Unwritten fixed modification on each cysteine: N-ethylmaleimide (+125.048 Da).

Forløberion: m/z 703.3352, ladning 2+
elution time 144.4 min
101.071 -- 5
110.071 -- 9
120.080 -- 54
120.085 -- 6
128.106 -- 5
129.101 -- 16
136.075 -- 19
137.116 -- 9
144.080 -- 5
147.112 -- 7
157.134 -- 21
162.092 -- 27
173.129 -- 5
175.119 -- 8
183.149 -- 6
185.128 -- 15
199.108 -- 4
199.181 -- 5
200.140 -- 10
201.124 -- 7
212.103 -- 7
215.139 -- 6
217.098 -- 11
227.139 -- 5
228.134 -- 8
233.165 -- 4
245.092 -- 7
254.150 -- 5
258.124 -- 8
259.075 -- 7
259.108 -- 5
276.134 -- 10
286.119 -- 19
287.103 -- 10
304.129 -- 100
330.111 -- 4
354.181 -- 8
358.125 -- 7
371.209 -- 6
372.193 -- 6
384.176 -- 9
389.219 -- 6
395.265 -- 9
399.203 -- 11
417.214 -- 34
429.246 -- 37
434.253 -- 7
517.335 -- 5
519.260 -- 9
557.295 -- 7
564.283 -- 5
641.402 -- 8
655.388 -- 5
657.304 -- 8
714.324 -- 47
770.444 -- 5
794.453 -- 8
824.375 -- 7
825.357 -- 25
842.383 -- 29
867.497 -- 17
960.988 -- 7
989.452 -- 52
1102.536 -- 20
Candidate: (+42.01)-FNLFQGCPNAK
Confidence in the match: 0.70
Alternatives: something unlisted (prob. 0.30)
What each peak is:
  304.129 b2
  120.080 imm. F
  989.452 y8
  714.324 y6
  429.246 y4
  417.214 b3
  842.383 y7
  162.092 a1
  825.357 y7-NH3
  1102.536 y9
  286.119 b2-H2O
  129.101 y1-H2O
  399.203 b3-H2O
  287.103 b2-NH3
  276.134 a2
  200.140 y2-H2O
  228.134 int. NL
  657.304 y5
  147.112 y1
  201.124 y2-NH3
  212.103 int. PN
  389.219 a3
  101.071 imm. Q
  564.283 b4

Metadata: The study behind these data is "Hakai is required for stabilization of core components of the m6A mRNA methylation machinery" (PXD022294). This one is from Drosophila melanogaster. Sample details: strain: S2R+; material: cells; silac mix: Hakai knockdown (heavy) vs lacZ control knockdown (light), forward. The peptides come from proteins digested with trypsin. Mass spectrometer: Q Exactive Plus. Fragmentation method: HCD.